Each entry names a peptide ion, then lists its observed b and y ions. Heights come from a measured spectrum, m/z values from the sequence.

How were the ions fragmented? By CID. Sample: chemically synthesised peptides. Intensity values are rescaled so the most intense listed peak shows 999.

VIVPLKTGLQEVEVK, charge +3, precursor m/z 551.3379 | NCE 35
[213.160,211] [b2]
[246.181,13] [y2]
[302.171,1] [y5^2]
[312.228,155] [b3]
[366.200,5] [y6^2]
[375.224,3] [y3]
[376.257,1] [b7^2]
[404.768,1] [b8^2]
[409.281,2] [b4]
[422.742,2] [y7^2]
[451.253,1] [y8^2]
[474.292,8] [y4]
[501.777,4] [y9^2]
[522.365,4] [b5]
[525.340,10] [b10^2]
[565.824,11] [y10^2]
[589.861,5] [b11^2]
[603.335,10] [y5]
[622.366,13] [y11^2]
[639.395,3] [b12^2]
[650.460,1] [b6]
[670.893,999] [y12^2]
[703.916,21] [b13^2]
[720.427,815] [y13^2]
[731.393,10] [y6]
[776.969,17] [y14^2]
[808.529,2] [b8]
[844.477,1] [y7]
[901.499,1] [y8]
[921.613,3] [b9]
[1002.547,3] [y9]
[1130.642,1] [y10]
[1178.714,1] [b11]

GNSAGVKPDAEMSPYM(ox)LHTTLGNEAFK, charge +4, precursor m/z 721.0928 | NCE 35
[259.104,9] [b3]
[294.181,16] [y2]
[304.656,1] [y5^2]
[330.141,10] [b4]
[356.193,4] [b8^2]
[365.218,1] [y3]
[373.193,2] [y10^3]
[387.162,5] [b5]
[410.887,2] [y11^3]
[440.232,1] [y8^2]
[449.225,4] [b10^2]
[486.231,16] [b6]
[494.261,9] [y4]
[513.746,23] [b11^2]
[546.605,226] [y14^3]
[559.285,13] [y10^2]
[575.615,143] [y15^3]
[579.266,61] [b12^2]
[608.304,56] [y5]
[614.326,191] [b7]
[619.295,156] [y16^3]
[622.782,123] [b13^2]
[634.622,3] [b18^3]
[662.310,24] [y17^3]
[665.325,27] [y6]
[668.305,13] [b19^3]
[671.309,25] [b14^2]
[689.345,46] [y12^2]
[701.987,20] [b20^3]
[711.378,17] [b8]
[739.682,6] [b21^3]
[752.840,3] [b15^2]
[770.877,54] [y13^2]
[778.409,9] [y7]
[796.703,3] [b23^3]
[819.403,999] [y14^2]
[826.358,23] [b16^2]
[826.405,23] [b9]
[839.718,4] [b24^3]
[862.919,597] [y15^2]
[863.397,597] [b25^3]
[875.089,410] [y24^3]
[879.457,17] [y8]
[897.442,14] [b10]
[904.100,353] [y25^3]
[912.419,5] [b26^3]
[928.440,259] [y16^2]
[942.114,6] [y26^3]
[980.505,10] [y9]
[992.961,25] [y17^2]
[1026.485,47] [b11]
[1028.479,16] [y18^2]
[1052.477,1] [b20^2]
[1085.993,3] [y19^2]
[1117.564,24] [y10]
[1157.526,25] [b12]
[1194.552,2] [b23^2]
[1198.567,2] [y21^2]
[1244.558,23] [b13]
[1248.101,1] [y22^2]
[1276.612,1] [y23^2]
[1294.591,2] [b25^2]

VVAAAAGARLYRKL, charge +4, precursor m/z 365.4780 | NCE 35
[132.102,31] [y1]
[193.792,1] [y4^3]
[199.144,94] [b2]
[231.487,2] [y5^3]
[260.197,8] [y2]
[270.181,10] [b3]
[283.520,2] [y6^3]
[290.184,63] [y4^2]
[307.199,6] [y7^3]
[326.207,9] [y8^3]
[341.218,4] [b4]
[349.886,25] [y9^3]
[373.565,22] [y10^3]
[384.230,7] [b9^2]
[397.244,43] [y11^3]
[400.572,3] [b12^3]
[412.255,10] [b5]
[416.298,6] [y3]
[420.923,999] [y12^3]
[443.270,16] [b13^3]
[453.945,150] [y13^3]
[460.295,162] [y7^2]
[483.293,12] [b6]
[488.806,66] [y8^2]
[522.303,1] [b11^2]
[524.325,48] [y9^2]
[540.314,17] [b7]
[559.843,225] [y10^2]
[579.361,1] [y4]
[595.362,57] [y11^2]
[600.354,15] [b12^2]
[611.351,1] [b8]
[680.415,1] [y13^2]
[692.445,1] [y5]
[848.547,1] [y6]
[880.536,1] [b10]